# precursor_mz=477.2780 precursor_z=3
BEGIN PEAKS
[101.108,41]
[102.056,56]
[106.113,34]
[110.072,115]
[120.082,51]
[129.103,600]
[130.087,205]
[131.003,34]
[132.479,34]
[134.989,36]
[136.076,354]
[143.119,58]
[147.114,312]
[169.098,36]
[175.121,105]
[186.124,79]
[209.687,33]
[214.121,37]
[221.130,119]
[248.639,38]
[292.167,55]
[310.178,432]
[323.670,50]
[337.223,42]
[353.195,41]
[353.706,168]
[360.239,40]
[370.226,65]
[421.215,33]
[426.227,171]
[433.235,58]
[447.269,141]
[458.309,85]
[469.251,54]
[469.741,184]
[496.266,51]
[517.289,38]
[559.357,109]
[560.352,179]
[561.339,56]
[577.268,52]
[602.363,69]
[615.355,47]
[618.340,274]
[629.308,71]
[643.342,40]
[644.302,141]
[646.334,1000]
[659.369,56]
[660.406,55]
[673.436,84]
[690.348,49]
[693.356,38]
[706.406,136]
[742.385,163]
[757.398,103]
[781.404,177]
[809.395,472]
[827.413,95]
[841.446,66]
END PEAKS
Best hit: KGNSGEALLLSGRK - 0.99
Chemical formula: C60H108N20O20 | Monoisotopic mass: 1428.8049 Da | Precursor error: +5.1 ppm | Matched intensity: 26% | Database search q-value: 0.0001 | Precursor neutral mass: 1428.812 Da | Stretches of unproven order: K1-G2, N3-A7, G12-R13
Explained peaks: 101.108 a1, 102.056 Imm-E, 129.103 y1-H2O, 130.087 y1-NH3, 147.114 y1, 169.098 b2-NH3, 186.124 b2, 337.223 y6^2+, 360.239 y3, 447.269 y4, 560.352 y5, 644.302 b7, 673.436 y6

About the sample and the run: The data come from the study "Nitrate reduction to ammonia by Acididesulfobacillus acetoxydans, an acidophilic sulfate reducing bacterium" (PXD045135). The sample was prepared from Acididesulfobacillus acetoxydans. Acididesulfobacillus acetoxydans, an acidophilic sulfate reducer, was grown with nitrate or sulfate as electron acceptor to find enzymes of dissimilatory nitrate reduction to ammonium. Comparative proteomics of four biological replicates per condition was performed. Recorded for this sample: strain: DSM 29876; material: cells; medium: anoxic basal medium with glycerol and yeast extract; time: mid-exponential phase; treatment: sulfate as electron acceptor (20 mM sulfate). Proteins were digested with trypsin. Mass spectrometer Orbitrap Exploris 480, fragmentation HCD.